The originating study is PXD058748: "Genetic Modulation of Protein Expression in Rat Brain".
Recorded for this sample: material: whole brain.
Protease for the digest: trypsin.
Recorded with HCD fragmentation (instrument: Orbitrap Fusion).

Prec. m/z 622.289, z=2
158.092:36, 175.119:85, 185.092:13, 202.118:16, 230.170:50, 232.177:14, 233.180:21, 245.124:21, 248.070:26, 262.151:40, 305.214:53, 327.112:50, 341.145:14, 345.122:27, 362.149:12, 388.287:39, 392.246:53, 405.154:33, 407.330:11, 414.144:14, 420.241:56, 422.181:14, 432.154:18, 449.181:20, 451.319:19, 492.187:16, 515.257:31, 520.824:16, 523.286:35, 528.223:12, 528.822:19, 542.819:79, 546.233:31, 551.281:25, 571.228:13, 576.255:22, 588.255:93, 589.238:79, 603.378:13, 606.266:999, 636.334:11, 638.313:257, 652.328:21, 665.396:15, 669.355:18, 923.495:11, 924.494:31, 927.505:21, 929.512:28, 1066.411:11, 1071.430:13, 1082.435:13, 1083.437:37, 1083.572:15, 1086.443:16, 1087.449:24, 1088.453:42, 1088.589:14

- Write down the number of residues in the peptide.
  Residue count: 8.

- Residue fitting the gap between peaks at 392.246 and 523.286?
  For a gap of 131.040, the match is methionine (M), with residue mass 131.040.

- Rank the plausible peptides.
  (+304.21)-SMDPSC(+57.02)SR
Confidence in the match: secure

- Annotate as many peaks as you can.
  {"158.092": "y(1)-NH3", "175.119": "y(1)", "185.092": "internal PS", "245.124": "y(2)-NH3", "248.070": "internal SC(+57.02)", "262.151": "y(2)", "305.214": "tag ion", "327.112": "internal PSC(+57.02)-H2O", "345.122": "internal PSC(+57.02)", "392.246": "b(1)", "405.154": "y(3)-NH3", "422.181": "y(3)", "432.154": "internal PSC(+57.02)S", "492.187": "y(4)-NH3", "523.286": "b(2)", "588.255": "y(5)-H2O", "589.238": "y(5)-NH3", "606.266": "y(5)", "638.313": "b(3)"}